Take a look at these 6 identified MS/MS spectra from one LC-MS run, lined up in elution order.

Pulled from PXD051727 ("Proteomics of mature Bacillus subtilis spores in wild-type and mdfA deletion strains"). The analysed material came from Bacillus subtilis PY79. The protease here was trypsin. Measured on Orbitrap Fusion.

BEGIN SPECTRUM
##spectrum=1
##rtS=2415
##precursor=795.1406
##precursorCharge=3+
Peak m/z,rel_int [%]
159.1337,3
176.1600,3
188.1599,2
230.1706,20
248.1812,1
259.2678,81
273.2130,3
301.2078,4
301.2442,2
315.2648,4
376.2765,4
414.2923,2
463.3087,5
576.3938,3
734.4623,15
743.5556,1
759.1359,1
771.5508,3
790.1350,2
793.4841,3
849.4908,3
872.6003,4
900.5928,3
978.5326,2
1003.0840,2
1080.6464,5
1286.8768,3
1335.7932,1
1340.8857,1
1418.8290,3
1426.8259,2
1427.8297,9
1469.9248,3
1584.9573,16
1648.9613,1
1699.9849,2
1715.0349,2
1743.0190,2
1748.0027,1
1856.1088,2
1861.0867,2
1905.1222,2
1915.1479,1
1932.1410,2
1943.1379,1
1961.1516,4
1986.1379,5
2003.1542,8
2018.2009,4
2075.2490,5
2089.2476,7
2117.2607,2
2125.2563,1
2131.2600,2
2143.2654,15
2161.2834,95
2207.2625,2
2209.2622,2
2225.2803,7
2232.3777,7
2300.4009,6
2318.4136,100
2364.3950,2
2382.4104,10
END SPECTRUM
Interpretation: [TMT6plex]-ALK[TMT6plex]EM[Oxidation]K[TMT6plex]EDGTLSK[TMT6plex] isolated at M+1
Estimated probability: 0.90
Fragment assignments:
tag ion	230.1706
b8-CH4SO	1584.9573
y5	734.4623
precursor	2382.4104
y2	463.3087
y1	376.2765
a4	872.6003
b1	301.2078
a1	273.2130
b3	771.5508
b7-CH4SO	1469.9248
b4	900.5928
y6	849.4908
y9-CH4SO	1418.8290
y3	576.3938
b11-CH4SO	1856.1088
b10-CH4SO	1743.0190
b2	414.2923
y7	978.5326
y11-CH4SO	1905.1222
b8	1648.9613
b6-CH4SO	1340.8857
b12-CH4SO	1943.1379
y8	1335.7932
a3	743.5556

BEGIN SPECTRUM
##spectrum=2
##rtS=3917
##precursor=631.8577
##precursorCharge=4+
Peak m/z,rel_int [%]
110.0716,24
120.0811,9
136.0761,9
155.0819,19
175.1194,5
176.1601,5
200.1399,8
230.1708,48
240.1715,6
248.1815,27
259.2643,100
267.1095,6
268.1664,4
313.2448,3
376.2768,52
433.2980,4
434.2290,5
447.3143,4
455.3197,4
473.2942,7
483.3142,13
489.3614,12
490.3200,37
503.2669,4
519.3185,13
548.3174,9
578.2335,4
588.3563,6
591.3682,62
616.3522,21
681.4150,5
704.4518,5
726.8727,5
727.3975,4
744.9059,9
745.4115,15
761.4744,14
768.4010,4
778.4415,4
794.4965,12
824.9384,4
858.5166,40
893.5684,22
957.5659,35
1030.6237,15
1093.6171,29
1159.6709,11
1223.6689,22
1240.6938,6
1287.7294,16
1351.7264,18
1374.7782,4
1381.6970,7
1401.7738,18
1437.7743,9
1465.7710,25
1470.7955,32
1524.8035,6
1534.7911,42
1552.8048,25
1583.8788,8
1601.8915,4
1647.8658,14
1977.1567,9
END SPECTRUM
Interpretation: [TMT6plex]-M[Oxidation]GIPTIVHEQNSLPGITNK[TMT6plex] isolated at M+1
Estimated probability: 0.98
Fragment assignments:
y3	591.3682
y1	376.2768
tag ion	230.1708
b12-H2O	1534.7911
y2	490.3200
b7	957.5659
b11	1465.7710
b12	1552.8048
H immonium	110.0716
b7-CH4SO	893.5684
b9	1223.6689
int(PG)	155.0819
b11-CH4SO	1401.7738
b10	1351.7264
b10-CH4SO	1287.7294
b8-CH4SO	1030.6237
b5	745.4115
y5	761.4744
b13-H2O	1647.8658
a3	519.3185
b3-CH4SO	483.3142
b6-CH4SO	794.4965
b9-CH4SO	1159.6709
int(PTIVH)	548.3174
a11	1437.7743
y2-NH3	473.2942
a12	1524.8035
int(HE)	267.1095
y4	704.4518
b5-CH4SO	681.4150
b2	434.2290
int(GIP)	268.1664
b5-H2O	727.3975
b13-CH4SO	1601.8915
b13-NH3++	824.9384

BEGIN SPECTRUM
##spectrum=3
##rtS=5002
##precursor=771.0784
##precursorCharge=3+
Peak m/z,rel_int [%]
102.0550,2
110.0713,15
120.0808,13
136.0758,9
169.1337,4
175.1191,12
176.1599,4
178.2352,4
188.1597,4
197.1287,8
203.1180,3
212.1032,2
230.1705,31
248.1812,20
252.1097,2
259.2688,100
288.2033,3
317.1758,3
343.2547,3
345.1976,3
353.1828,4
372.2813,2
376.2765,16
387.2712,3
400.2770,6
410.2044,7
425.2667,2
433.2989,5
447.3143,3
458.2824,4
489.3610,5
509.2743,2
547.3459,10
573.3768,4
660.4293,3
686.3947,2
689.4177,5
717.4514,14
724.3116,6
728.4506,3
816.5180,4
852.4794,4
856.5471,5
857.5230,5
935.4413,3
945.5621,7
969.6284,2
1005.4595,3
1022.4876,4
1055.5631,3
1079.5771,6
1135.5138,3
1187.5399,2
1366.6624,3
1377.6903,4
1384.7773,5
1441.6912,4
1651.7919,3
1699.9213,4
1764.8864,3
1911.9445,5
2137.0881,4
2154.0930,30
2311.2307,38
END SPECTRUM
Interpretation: [TMT6plex]-GLFIGVELTEAARPYC[Carbamidomethyl]ER isolated at M+1
Estimated probability: 0.99
Fragment assignments:
tag ion	230.1705
b5	717.4514
F immonium	120.0808
y1	175.1191
b3	547.3459
Y immonium	136.0758
b7	945.5621
y5	724.3116
b2	400.2770
b6	816.5180
y8	1022.4876
b4	660.4293
y8-NH3	1005.4595
a2	372.2813
E immonium	102.0550

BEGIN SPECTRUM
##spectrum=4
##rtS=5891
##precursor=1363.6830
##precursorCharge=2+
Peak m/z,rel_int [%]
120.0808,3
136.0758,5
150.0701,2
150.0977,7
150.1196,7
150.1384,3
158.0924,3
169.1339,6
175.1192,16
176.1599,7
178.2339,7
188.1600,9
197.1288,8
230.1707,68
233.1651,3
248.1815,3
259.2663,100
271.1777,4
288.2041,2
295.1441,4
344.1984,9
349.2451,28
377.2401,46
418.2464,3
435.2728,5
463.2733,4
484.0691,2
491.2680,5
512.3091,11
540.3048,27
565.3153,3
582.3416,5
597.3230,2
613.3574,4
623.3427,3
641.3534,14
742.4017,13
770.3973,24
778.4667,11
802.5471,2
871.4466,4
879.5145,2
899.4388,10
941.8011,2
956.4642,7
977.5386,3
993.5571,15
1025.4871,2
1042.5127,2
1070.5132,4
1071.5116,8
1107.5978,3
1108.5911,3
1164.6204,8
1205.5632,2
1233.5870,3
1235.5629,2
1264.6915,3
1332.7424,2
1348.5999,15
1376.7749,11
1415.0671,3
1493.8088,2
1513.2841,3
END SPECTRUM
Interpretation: [TMT6plex]-FYTEEGNYDIVGNNTPVFFIR isolated at M+2
Estimated probability: 0.99
Fragment assignments:
tag ion	230.1707
b1	377.2401
a1	349.2451
b2	540.3048
b4	770.3973
y1	175.1192
b9	1348.5999
y8	993.5571
b3	641.3534
a4	742.4017
y6	778.4667
y12	1376.7749
a2	512.3091
b5	899.4388
int(PVF)	344.1984
y10	1164.6204
b7 M+1	1071.5116
int(PV)	197.1288
b6	956.4642
int(PV-CO)	169.1339
y4	582.3416
int(PVFF)	491.2680
Y immonium	136.0758
y3	435.2728
a5	871.4466
y2-NH3	271.1777
b7	1070.5132
int(FF)	295.1441
a3	613.3574
y4-NH3	565.3153
y1-NH3	158.0924
F immonium	120.0808
y3-NH3	418.2464
b3-H2O	623.3427
y9	1107.5978
y7	879.5145
y18++	1042.5127
y2	288.2041

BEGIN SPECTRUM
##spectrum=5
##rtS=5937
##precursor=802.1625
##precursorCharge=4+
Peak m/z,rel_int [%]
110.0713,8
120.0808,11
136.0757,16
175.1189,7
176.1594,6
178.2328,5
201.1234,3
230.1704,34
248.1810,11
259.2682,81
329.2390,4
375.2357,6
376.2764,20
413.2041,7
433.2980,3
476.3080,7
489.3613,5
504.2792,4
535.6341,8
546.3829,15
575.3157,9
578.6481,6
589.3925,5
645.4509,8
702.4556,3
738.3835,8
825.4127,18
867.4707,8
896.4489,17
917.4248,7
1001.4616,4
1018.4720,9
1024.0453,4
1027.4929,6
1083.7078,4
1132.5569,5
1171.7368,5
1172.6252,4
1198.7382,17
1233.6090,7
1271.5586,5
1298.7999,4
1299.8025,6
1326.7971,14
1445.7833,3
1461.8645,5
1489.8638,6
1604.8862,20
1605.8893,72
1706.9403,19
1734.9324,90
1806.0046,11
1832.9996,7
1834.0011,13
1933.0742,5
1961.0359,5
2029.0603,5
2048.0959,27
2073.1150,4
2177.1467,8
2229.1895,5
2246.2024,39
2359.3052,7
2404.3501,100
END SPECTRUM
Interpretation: [TMT6plex]-VFIHK[TMT6plex]DQYDEVVDEMASYAESLR isolated at M+3
Estimated probability: 0.99
Fragment assignments:
b9 M+1	1605.8893
tag ion	230.1704
b9	1604.8862
y7	825.4127
b6	1198.7382
y8	896.4489
Y immonium	136.0757
b7	1326.7971
b11 M+1	1834.0011
F immonium	120.0808
y5	575.3157
H immonium	110.0713
y6	738.3835
b9+++	535.6341
b10++	867.4707
y1	175.1189
b2	476.3080
b11	1832.9996
b8	1489.8638
y9	1027.4929
y3	375.2357
a7 M+1	1299.8025
b10+++	578.6481
b3	589.3925
y11	1271.5586
a8	1461.8645
b1	329.2390
y4	504.2792
b5	1083.7078
a7	1298.7999
b13++	1024.0453

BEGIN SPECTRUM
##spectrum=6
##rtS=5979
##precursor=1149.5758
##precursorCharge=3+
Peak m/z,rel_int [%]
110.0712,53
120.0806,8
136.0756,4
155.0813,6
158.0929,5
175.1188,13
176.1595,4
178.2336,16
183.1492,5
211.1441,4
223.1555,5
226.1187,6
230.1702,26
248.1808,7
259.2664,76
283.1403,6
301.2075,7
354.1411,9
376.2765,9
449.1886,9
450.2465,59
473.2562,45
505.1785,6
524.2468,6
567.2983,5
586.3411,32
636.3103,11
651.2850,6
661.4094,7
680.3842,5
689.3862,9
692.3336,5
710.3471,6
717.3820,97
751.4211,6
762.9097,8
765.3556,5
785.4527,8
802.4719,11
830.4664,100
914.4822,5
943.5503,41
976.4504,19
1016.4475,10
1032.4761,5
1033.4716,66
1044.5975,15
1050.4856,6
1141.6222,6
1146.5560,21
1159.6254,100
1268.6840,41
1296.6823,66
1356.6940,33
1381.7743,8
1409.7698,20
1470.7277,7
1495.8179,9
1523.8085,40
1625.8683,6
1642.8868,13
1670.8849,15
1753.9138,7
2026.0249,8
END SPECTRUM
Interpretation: [TMT6plex]-AGDLMIITDHINFM[Oxidation]GTNPLIGPNEADFGAR isolated at M+1
Estimated probability: 0.98
Fragment assignments:
b9	1159.6254
b6	830.4664
b5	717.3820
y10	1033.4716
b10	1296.6823
y4	450.2465
H immonium	110.0712
b3	473.2562
b7	943.5503
a10	1268.6840
b12	1523.8085
y13	1356.6940
b4	586.3411
tag ion	230.1702
y11	1146.5560
b11	1409.7698
y9	976.4504
b8	1044.5975
b13	1670.8849
y1	175.1188
a13	1642.8868
a6	802.4719
y6	636.3103
y10-NH3	1016.4475
a5	689.3862
int(TDH)	354.1411
a12	1495.8179
a11	1381.7743
F immonium	120.0806
b17-CH4SO	2026.0249
y14	1470.7277
b1	301.2075
b14-CH4SO	1753.9138
b9-H2O	1141.6222
y5++	283.1403
int(GP)	155.0813
y1-NH3	158.0929
int(PL-CO)	183.1492
y7	765.3556
int(PL)	211.1441